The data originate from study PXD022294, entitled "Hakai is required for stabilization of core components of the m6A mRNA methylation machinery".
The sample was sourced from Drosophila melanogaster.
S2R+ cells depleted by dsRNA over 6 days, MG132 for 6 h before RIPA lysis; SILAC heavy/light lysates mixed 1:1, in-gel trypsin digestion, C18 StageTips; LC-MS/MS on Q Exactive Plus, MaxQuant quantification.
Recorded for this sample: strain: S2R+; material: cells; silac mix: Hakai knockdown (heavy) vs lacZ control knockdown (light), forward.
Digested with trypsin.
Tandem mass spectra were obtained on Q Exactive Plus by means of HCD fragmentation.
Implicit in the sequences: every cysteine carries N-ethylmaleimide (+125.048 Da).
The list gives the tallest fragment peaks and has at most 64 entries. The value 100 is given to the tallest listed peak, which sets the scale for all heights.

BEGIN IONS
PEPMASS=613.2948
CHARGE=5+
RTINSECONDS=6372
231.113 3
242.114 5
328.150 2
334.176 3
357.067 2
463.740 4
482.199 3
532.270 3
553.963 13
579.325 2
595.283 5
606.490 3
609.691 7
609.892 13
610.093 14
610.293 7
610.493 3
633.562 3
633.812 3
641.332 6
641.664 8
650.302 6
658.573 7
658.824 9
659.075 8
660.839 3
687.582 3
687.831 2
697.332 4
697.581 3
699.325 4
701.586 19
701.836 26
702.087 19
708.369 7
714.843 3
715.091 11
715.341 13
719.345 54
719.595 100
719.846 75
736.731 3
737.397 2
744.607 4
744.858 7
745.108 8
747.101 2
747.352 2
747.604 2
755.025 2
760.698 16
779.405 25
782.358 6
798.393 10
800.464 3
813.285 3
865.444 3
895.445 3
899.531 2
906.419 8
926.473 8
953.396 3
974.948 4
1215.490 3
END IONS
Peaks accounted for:
579.325  y4
708.369  y5
779.405  y6
926.473  y7
463.740  y7++
532.270  y8++
553.963  y13+++
641.332  y15+++
760.698  y19+++
798.393  y20+++
242.114  b3-H2O
609.691  precursor-H2O^5
609.892  precursor-NH3^5
610.093  precursor-NH3^5 iso1
610.293  precursor-NH3^5 iso2
610.493  precursor-NH3^5 iso3
641.664  y15+++ iso1
Plausible peptides: {"STAGDTHLGGEDFDNRLVNHFAEEFKR": "90%"}
Molecular formula: C132H196N40O45 | Matched intensity: 24% | Backbone bonds with an ion: 9 of 26 | Organism: Drosophila melanogaster